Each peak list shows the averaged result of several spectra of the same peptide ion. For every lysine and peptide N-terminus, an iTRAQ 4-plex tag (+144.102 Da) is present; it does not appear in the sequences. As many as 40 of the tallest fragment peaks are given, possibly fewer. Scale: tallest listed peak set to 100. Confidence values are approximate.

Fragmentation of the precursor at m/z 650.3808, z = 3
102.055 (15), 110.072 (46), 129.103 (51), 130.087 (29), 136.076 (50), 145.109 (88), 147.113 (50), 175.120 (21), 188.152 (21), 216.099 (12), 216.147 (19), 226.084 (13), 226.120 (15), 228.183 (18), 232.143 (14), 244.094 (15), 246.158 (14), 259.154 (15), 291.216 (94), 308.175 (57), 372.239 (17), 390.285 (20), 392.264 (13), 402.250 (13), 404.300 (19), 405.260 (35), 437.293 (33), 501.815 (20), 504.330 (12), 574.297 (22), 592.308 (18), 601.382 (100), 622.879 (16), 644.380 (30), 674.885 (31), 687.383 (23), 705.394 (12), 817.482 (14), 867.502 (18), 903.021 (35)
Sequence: ATTSSILEEKPVNK
Estimated probability: 0.99
Chemical formula: C77[13C]9H149N20[15N]3O27; Theoretical neutral mass: 1948.1206 Da; Intensity explained: 54%; Bonds covered: 9 of 13; Residues the ladder does not order: T2-S5, L7-E8
Ion assignments: 291.216 = y1 | 405.260 = y2 | 504.330 = y3 | 601.382 = y4 | 437.293 = y5^2 | 501.815 = y6^2 | 622.879 = y8^2 | 867.502 = y13^2 | 216.147 = b1 | 592.308 = b5 | 705.394 = b6 | 674.885 = b10^2 | 574.297 = b5-H2O | 687.383 = b6-H2O | 188.152 = a1 | 644.380 = prec-H2O^3 | 402.250 = internal-EK | 102.055 = imm. E | 145.109 = intact tag

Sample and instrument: The sample was obtained from Plasmodium falciparum. Acquired with HCD fragmentation.